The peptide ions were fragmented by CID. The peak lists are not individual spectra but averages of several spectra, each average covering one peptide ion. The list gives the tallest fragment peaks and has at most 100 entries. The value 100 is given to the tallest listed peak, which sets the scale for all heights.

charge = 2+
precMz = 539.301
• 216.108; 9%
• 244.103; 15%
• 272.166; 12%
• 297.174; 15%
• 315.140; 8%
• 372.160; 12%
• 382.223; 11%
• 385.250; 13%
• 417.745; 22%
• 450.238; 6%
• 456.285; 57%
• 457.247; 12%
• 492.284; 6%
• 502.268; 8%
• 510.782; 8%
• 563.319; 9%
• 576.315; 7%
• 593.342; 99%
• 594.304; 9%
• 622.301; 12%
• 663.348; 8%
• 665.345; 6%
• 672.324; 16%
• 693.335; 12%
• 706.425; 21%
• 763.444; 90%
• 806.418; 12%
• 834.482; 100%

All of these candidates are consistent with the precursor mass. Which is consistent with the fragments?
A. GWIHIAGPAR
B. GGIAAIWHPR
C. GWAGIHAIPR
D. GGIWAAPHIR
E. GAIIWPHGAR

Select C (GWAGIHAIPR). Matched b and y ions: 4 for A, 3 for B, 17 for C, 3 for D and 1 for E.

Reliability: near certain
Peak identities:
272.166  y2
385.250  y3
456.285  y4
593.342  y5
297.174  y5^2
706.425  y6
763.444  y7
382.223  y7^2
834.482  y8
417.745  y8^2
510.782  y9^2
244.103  b2
315.140  b3
372.160  b4
622.301  b6
693.335  b7
806.418  b8
576.315  y5-NH3
502.268  y9-NH3^2
216.108  a2
594.304  a6
665.345  a7